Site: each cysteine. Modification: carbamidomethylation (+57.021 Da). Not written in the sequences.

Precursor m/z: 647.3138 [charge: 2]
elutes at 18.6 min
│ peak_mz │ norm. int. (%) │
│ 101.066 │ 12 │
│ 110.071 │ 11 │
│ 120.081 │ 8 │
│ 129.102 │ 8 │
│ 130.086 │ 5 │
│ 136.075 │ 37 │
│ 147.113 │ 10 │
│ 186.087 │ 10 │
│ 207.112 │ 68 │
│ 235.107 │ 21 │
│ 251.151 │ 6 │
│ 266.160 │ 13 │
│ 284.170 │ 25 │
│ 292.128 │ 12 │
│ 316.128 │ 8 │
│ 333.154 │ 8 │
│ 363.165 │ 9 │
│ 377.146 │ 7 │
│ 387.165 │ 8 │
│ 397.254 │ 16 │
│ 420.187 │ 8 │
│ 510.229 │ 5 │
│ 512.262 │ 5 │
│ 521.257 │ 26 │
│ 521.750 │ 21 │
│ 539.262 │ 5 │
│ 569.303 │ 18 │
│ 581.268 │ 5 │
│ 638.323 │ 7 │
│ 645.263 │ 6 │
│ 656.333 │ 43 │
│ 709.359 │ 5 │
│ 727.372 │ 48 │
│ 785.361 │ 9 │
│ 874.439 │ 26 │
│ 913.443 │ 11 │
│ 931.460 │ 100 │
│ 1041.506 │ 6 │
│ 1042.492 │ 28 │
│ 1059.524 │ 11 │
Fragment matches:
mz,ion
727.372,y5
874.439,y6
931.460,y7
1059.524,y8
235.107,b2
363.165,b3
420.187,b4
709.359,y5-H2O
913.443,y7-H2O
1041.506,y8-H2O
1042.492,y8-NH3
521.257,y8-H2O++
521.750,y8-NH3++
207.112,a2
186.087,internal QG
333.154,internal QGF
120.081,F immonium
136.075,Y immonium
Peptide call: FSQGFYEFIR
Posterior probability: 0.75
Other possibilities: none in contention
Precursor neutral mass: 1292.613 Da

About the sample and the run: The sample is from Sordaria macrospora. Sample details: strain: R19027 (wild type); genotype: wild type; genome: PRJNA391581; material: mycelium; time: 7 days; medium: BMM liquid medium; method: trypsin digestion, pH 8. The protease used was trypsin.